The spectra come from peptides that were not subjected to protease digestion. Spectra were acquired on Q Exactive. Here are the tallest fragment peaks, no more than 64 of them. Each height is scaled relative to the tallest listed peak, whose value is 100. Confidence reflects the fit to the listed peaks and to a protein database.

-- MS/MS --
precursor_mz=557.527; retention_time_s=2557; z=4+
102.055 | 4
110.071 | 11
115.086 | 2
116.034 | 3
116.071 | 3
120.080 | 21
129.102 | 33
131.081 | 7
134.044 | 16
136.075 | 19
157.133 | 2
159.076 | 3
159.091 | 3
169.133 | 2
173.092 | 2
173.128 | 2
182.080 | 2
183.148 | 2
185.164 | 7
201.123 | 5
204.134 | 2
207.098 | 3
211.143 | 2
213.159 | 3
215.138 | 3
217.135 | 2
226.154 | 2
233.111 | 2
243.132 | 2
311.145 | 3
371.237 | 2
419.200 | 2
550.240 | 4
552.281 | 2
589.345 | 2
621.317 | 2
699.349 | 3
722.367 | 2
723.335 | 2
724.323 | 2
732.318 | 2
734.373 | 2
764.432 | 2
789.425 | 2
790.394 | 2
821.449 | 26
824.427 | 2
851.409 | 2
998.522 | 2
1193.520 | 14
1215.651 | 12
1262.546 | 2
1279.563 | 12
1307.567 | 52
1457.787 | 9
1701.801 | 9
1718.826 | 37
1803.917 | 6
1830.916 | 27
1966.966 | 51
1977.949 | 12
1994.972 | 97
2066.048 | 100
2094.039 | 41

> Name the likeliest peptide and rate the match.
FRDMVNRC(cam)NNVGVRIYVD, 99%

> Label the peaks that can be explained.
116.034 y1-H2O
120.080 Imm-F
134.044 y1
136.075 Imm-Y
233.111 y2
419.200 b3
550.240 b4
764.432 y6
821.449 y7
851.409 b14-NH3 2+
1193.520 b9
1307.567 b10
1701.801 b14-NH3
1718.826 b14
1966.966 a16
1977.949 b16-NH3
1994.972 b16
2066.048 a17
2094.039 b17

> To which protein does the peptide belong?
Alpha-amylase 1 (Amy1, P00687), residues 94 to 111.

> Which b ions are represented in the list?
b3, b4, b9, b10, b14, b16 and b17.

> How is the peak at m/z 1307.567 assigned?
Assignment for m/z 1307.567: b10, i.e. the first 10 residues (FRDMVNRCNN), charge 1+.